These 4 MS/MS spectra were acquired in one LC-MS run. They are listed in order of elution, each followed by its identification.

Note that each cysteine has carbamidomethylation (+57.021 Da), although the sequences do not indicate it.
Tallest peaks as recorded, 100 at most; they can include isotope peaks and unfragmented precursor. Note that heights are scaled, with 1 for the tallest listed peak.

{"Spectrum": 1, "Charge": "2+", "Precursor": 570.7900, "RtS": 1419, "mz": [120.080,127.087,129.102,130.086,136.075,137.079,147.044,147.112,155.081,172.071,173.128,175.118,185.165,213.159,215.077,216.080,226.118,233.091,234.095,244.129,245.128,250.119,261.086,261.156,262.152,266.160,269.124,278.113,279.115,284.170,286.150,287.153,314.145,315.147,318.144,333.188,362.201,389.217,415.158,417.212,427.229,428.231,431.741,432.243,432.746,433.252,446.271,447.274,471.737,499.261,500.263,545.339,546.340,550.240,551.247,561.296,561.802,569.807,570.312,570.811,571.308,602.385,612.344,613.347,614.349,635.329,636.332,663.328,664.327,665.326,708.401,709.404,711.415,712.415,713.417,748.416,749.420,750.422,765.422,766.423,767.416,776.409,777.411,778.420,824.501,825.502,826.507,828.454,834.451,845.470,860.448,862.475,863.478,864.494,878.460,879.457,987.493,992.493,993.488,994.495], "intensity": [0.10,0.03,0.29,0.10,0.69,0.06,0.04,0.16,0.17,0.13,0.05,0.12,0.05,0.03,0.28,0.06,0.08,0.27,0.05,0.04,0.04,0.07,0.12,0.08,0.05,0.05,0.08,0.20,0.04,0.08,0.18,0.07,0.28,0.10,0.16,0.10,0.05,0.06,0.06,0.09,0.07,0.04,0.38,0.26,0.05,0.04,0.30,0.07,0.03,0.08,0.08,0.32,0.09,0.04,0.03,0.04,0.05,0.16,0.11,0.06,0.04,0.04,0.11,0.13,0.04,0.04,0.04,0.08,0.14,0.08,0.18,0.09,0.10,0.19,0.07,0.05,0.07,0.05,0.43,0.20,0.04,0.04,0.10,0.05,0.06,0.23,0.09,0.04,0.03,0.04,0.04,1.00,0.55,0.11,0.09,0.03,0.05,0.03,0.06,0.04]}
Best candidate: YNPGYVLASR picked at isotope +1
Conf.: highly likely, 90%
Molecular formula: C52H78N14O15
Explained intensity: 51%
Order not shown by the fragments: Y1-N2
Fragment annotation: 127.09 is internal PG-CO, 136.08 is imm(Y), 137.08 is imm(Y) M+1, 155.08 is internal PG, 175.12 is y(1), 185.17 is internal VL-CO, 213.16 is internal VL, 250.12 is a(2), 261.09 is b(2)-NH3, 262.15 is y(2), 269.12 is internal NPG, 278.11 is b(2), 279.12 is b(2) M+1, 318.14 is internal PGY, 333.19 is y(3), 415.16 is b(4)-NH3, 417.21 is internal PGYV, 431.74 is y(8)^2+, 432.24 is y(8)^2+ M+1, 432.75 is y(8)^2+ M+2, 446.27 is y(4), 447.27 is y(4) M+1, 545.34 is y(5), 546.34 is y(5) M+1, 708.40 is y(6), 709.40 is y(6) M+1, 765.42 is y(7), 766.42 is y(7) M+1, 862.48 is y(8), 863.48 is y(8) M+1

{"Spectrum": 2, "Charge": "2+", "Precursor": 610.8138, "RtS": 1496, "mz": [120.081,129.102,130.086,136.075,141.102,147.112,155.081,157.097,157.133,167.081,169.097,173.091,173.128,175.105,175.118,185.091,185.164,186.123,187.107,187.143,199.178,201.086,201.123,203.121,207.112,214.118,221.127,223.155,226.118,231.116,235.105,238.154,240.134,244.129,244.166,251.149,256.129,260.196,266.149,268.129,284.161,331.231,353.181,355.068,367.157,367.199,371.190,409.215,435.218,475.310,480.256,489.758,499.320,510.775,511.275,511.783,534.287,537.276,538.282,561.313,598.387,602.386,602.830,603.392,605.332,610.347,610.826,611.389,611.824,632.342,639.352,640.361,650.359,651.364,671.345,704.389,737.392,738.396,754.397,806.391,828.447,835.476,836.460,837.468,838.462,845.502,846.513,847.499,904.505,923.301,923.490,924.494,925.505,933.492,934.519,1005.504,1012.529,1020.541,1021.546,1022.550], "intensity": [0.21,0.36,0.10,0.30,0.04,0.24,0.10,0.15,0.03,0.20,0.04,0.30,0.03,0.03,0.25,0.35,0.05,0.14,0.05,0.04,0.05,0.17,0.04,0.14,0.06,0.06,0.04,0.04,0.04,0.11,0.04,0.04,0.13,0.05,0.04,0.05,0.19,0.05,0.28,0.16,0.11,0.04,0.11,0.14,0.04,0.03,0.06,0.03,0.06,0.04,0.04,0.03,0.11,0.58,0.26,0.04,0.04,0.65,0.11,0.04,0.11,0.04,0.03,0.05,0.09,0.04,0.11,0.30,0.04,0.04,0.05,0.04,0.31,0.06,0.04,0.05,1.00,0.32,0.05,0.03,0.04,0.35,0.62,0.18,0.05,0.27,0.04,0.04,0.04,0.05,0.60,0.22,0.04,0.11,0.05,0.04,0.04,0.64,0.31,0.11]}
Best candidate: AQ(deam)PSVSLGAAYR
Conf.: almost certain, 99%
Molecular formula: C53H85N15O18
Explained intensity: 61%
Order not shown by the fragments: A1-Q2, A10-Y11
Fragment annotation: 136.08 is imm(Y), 157.10 is internal PS-CO, 167.08 is internal PS-H2O, 169.10 is internal SV-H2O, 173.09 is a(2), 173.13 is internal SL-CO, 175.12 is y(1), 185.09 is internal PS, 187.11 is internal SV, 201.09 is b(2), 201.12 is internal SL, 207.11 is internal AY-CO, 235.11 is internal AY, 266.15 is internal PSV-H2O, 284.16 is internal PSV, 367.16 is b(4)-H2O, 371.19 is internal PSVS, 409.22 is y(3), 480.26 is y(4), 510.78 is y(10)^2+, 511.28 is y(10)^2+ M+1, 537.28 is y(5), 538.28 is y(5) M+1, 650.36 is y(6), 651.36 is y(6) M+1, 737.39 is y(7), 738.40 is y(7) M+1, 836.46 is y(8), 837.47 is y(8) M+1, 923.49 is y(9), 924.49 is y(9) M+1, 925.51 is y(9) M+2, 1020.54 is y(10), 1021.55 is y(10) M+1, 1022.55 is y(10) M+2

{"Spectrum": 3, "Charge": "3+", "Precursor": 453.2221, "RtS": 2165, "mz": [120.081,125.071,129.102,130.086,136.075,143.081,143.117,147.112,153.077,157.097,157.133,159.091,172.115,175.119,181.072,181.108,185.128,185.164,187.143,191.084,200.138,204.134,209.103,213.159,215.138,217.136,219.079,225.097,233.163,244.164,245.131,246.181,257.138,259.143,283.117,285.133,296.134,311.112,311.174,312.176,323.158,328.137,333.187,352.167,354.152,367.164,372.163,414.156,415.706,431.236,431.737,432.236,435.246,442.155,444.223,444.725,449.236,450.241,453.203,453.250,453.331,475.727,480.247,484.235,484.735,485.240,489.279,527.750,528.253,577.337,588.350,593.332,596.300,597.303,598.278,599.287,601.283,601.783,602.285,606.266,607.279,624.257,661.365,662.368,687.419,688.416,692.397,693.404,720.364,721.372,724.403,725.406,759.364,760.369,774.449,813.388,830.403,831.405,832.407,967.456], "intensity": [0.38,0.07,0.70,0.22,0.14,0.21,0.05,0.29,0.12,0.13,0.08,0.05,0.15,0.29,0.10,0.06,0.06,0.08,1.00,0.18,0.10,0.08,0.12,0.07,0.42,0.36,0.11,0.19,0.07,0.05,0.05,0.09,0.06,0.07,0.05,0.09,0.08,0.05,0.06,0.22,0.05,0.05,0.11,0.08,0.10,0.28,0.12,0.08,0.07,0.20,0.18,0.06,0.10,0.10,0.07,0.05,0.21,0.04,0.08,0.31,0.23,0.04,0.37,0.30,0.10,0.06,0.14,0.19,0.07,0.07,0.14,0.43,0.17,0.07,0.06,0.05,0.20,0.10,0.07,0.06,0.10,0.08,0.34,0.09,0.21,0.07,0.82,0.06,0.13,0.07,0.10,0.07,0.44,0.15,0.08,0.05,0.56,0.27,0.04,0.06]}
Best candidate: (carb)-IFSHAYFHHR
Conf.: almost certain, 99%
Molecular formula: C64H84N20O14
Explained intensity: 35%
Order not shown by the fragments: none
Fragment annotation: 120.08 is imm(F), 129.10 is a(1), 136.08 is imm(Y), 157.10 is b(1), 175.12 is y(1), 296.13 is internal SHA, 312.18 is y(2), 323.16 is y(7)^3+, 352.17 is y(8)^3+, 354.15 is internal FSH-H2O, 372.16 is internal FSH, 415.71 is y(6)^2+, 449.24 is y(3), 450.24 is y(3) M+1, 484.24 is y(7)^2+, 484.74 is y(7)^2+ M+1, 485.24 is y(7)^2+ M+2, 527.75 is y(8)^2+, 528.25 is y(8)^2+ M+1, 596.30 is y(4), 597.30 is y(4) M+1, 601.28 is y(9)^2+, 601.78 is y(9)^2+ M+1, 602.29 is y(9)^2+ M+2, 759.36 is y(5), 760.37 is y(5) M+1, 830.40 is y(6), 831.41 is y(6) M+1, 832.41 is y(6) M+2, 967.46 is y(7)

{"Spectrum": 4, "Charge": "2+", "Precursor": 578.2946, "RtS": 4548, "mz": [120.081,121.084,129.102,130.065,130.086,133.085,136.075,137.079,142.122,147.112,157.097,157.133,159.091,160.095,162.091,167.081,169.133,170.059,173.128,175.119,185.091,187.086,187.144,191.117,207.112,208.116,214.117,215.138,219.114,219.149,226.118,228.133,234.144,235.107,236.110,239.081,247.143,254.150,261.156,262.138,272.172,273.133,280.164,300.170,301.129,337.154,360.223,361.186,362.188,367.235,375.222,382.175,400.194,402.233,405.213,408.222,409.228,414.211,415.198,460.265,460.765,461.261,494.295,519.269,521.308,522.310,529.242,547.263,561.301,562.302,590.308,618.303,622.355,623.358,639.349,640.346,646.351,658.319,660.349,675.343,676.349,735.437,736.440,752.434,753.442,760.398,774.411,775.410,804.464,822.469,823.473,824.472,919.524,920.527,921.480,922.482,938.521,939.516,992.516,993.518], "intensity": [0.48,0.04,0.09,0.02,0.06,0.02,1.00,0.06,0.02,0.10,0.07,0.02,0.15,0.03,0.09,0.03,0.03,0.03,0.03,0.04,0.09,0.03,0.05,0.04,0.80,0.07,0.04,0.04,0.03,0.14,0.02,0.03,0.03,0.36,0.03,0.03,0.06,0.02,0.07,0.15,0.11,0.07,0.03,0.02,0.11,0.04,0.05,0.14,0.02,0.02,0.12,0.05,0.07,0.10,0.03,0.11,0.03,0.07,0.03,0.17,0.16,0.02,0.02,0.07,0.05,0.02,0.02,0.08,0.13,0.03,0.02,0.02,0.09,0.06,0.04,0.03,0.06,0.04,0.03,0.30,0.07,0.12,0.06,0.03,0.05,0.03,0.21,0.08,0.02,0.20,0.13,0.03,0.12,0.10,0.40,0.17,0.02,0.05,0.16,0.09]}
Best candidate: YAFVNWIN(deam)K
Conf.: almost certain, 99%
Molecular formula: C57H78N12O14
Explained intensity: 65%
Order not shown by the fragments: none
Fragment annotation: 120.08 is imm(F), 121.08 is imm(F) M+1, 129.10 is y(1)-H2O, 130.09 is y(1)-NH3, 136.08 is imm(Y), 137.08 is imm(Y) M+1, 147.11 is y(1), 159.09 is imm(W), 160.10 is imm(W) M+1, 207.11 is a(2), 208.12 is a(2) M+1, 214.12 is internal VN, 219.15 is internal FV-CO, 235.11 is b(2), 236.11 is b(2) M+1, 247.14 is internal FV, 262.14 is y(2), 273.13 is internal NW-CO, 300.17 is internal WI, 301.13 is internal NW, 361.19 is internal FVN, 362.19 is internal FVN M+1, 375.22 is y(3), 382.18 is b(3), 400.19 is internal VNW, 414.21 is internal NWI, 415.20 is internal WIN(deam), 529.24 is internal NWIN(deam), 547.26 is internal FVNW, 561.30 is y(4), 562.30 is y(4) M+1, 658.32 is y(5)-NH3, 675.34 is y(5), 676.35 is y(5) M+1, 774.41 is y(6), 775.41 is y(6) M+1, 921.48 is y(7), 922.48 is y(7) M+1, 992.52 is y(8), 993.52 is y(8) M+1

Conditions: The origin of the sample is Homo sapiens. Experimental condition: run type: fraction series; strain: HEK293; material: cells; dose: 1 mg peptide; fraction: 06. Digestion of the proteins employed trypsin. Fragment ions were generated by HCD.